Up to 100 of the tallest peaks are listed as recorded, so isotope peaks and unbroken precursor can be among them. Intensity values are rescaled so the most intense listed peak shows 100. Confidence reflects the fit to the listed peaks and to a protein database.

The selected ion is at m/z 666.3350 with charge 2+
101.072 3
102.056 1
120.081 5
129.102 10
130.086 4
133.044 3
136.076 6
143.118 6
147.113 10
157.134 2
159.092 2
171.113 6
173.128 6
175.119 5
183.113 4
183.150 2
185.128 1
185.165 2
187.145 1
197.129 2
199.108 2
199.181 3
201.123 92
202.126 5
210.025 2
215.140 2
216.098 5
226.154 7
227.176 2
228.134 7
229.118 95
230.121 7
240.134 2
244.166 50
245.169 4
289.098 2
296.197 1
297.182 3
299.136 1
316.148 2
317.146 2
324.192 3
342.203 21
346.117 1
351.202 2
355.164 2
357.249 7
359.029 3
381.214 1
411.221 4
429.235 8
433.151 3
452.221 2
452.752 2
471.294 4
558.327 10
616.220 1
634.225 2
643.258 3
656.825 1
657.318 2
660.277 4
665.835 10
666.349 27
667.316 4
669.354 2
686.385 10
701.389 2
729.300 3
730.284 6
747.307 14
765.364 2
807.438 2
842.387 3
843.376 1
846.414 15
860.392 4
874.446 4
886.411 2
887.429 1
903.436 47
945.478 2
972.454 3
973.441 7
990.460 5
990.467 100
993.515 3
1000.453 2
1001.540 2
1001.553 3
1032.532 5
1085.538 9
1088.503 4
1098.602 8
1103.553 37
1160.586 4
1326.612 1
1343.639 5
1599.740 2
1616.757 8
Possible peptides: {"DLLSGC(cam)QSNLPK": "99%"}
Modifications: carbamidomethylation on C6
Monoisotopic mass: 1330.6551 Da
Share of listed intensity explained: 73%
Marked peaks: Q immonium at 101.072; y_1-H2O at 129.102; y_1-NH3 at 130.086; C(cam) immonium at 133.044; y_1 at 147.113; LL-CO internal at 199.181; a_2 at 201.123; a_2 M+1 at 202.126; QS internal at 216.098; y_2-H2O at 226.154; LL internal at 227.176; NL internal at 228.134; b_2 at 229.118; b_2 M+1 at 230.121; y_2 at 244.166; y_2 M+1 at 245.169; C(cam)Q internal at 289.098; b_3-H2O at 324.192; b_3 at 342.203; GC(cam)Q internal at 346.117; y_3 at 357.249; b_4-H2O at 411.221; b_4 at 429.235; SGC(cam)Q internal at 433.151; y_8^2 at 452.221; y_4 at 471.294; y_5 at 558.327; y_6-NH3 at 669.354; y_6 at 686.385; y_7 at 846.414; y_8-NH3 at 886.411; y_8 at 903.436; y_9-H2O at 972.454; y_9-NH3 at 973.441; y_9 at 990.467; y_10-H2O at 1085.538; b_10 at 1088.503; y_10 at 1103.553

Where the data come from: Taxon: Arabidopsis thaliana. The proteins had been digested by trypsin. Note that the instrument was Q Exactive HF. Multiply charged fragments may be listed at their singly charged m/z, since the data were charge-deconvoluted.